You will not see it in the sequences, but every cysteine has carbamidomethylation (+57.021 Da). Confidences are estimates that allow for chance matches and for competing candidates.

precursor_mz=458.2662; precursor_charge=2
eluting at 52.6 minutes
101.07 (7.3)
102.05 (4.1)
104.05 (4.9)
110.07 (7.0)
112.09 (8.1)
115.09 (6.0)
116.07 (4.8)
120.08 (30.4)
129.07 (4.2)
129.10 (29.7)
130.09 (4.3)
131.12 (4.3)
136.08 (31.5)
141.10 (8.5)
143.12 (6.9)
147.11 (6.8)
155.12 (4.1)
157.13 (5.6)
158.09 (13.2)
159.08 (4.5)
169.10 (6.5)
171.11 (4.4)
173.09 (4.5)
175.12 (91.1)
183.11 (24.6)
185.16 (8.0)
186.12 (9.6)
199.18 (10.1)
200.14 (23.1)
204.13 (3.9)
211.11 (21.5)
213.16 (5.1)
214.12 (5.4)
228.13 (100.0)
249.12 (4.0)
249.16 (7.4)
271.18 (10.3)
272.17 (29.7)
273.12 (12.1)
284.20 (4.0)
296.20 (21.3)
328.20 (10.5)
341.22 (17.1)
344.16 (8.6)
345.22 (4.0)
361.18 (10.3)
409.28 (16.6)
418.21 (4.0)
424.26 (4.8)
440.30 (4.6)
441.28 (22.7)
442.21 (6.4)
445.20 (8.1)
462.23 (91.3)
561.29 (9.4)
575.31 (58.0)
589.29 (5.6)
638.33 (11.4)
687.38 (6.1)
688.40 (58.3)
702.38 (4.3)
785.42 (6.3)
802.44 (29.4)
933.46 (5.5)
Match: LNLITADR
Probability: 0.99
Modifications: none; Formula: C39H70N12O13; Theoretical neutral mass: 914.5185 Da; Precursor error: -0.7 ppm; Intensity explained: 56%; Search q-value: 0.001; Source protein: Cyclase family protein (Rmet_4678, Q1LE86); Species: Cupriavidus metallidurans
Peak annotations:
112.09 imm R-NH3
158.09 y1-NH3
173.09 internal TA
175.12 y1
200.14 a2
211.11 b2-NH3
228.13 b2
273.12 y2-NH3
341.22 b3
344.16 y3-NH3
361.18 y3
445.20 y4-NH3
462.23 y4
575.31 y5
688.40 y6
785.42 y7-NH3
802.44 y7

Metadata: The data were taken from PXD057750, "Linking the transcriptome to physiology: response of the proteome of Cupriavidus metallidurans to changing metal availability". The sample originates from Cupriavidus metallidurans CH34. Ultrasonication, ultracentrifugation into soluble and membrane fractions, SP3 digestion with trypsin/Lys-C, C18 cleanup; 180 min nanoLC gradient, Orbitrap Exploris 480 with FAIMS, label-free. Conditions of this sample: medium: Tris-buffered mineral salt medium with sodium gluconate. The digest was prepared with trypsin. For these measurements the instrument was Orbitrap Exploris 480 and fragmentation was done by HCD.